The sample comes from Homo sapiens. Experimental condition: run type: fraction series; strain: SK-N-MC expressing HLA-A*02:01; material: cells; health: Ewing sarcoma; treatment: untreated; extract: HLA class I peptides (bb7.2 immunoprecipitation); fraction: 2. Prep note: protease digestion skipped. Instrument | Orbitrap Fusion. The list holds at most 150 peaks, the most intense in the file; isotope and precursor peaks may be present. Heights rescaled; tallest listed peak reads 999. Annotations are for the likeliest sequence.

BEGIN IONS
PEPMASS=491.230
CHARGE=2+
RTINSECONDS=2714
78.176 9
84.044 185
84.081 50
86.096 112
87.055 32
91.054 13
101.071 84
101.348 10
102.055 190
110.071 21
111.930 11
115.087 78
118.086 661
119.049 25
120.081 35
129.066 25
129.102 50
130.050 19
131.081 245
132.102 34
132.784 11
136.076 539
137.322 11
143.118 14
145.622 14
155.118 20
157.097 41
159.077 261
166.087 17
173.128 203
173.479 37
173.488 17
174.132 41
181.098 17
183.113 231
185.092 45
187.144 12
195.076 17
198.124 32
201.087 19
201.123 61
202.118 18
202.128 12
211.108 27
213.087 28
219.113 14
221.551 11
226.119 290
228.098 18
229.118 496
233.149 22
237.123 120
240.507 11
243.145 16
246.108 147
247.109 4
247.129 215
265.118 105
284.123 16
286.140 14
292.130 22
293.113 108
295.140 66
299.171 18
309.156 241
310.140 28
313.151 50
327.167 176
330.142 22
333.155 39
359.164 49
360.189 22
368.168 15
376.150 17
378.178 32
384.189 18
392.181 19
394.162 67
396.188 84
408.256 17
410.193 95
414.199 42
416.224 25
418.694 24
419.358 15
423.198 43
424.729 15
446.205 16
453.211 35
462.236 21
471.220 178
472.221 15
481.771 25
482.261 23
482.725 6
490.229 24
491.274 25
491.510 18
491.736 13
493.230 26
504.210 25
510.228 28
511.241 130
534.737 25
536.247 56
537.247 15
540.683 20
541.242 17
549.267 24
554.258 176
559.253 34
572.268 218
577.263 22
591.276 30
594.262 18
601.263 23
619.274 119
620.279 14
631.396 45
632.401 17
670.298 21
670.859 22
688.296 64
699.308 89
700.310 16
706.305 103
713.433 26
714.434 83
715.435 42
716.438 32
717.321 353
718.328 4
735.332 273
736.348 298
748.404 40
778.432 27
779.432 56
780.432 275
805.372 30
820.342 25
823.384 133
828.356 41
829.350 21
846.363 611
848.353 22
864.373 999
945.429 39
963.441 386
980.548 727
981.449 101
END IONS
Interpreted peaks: 118.086 (y1); 247.129 (y2); 410.193 (y3); 511.241 (y4); 736.348 (y6); 823.384 (y7); 159.077 (b2); 246.108 (b3); 471.220 (b5); 572.268 (b6); 735.332 (b7); 864.373 (b8); 229.118 (y2-H2O); 392.181 (y3-H2O); 493.230 (y4-H2O); 805.372 (y7-H2O); 228.098 (b3-H2O); 453.211 (b5-H2O); 554.258 (b6-H2O); 717.321 (b7-H2O); 846.363 (b8-H2O); 131.081 (a2); 981.449 (parent); 157.097 (internal SP-CO); 185.092 (internal SP); 198.124 (internal PQ-CO); 226.119 (internal PQ); 237.123 (internal TY-CO); 247.109 (internal TY-H2O); 265.118 (internal TY); 293.113 (internal YE); 295.140 (internal SPQ-H2O); 309.156 (internal PQT-H2O); 313.151 (internal SPQ); 327.167 (internal PQT); 376.150 (internal TYE-H2O); 384.189 (internal ASPQ); 394.162 (internal TYE); 414.199 (internal SPQT); 490.229 (internal PQTY); 619.274 (internal PQTYE); 84.044 (imm E-H2O); 101.071 (imm Q); 102.055 (imm E); 136.076 (imm Y); 472.221 (b5 isotope); 620.279 (internal PQTYE isotope); 718.328 (b7-H2O isotope)
Putative peptide: SASPQTYEV
Assignment confidence: 0.99
Share of listed intensity explained: 64% | Cleavages seen: 6 of 8 | Protein match: Treslin (TICRR, Q7Z2Z1) | Species: Homo sapiens | Order not shown by the fragments: S1-A2, P4-Q5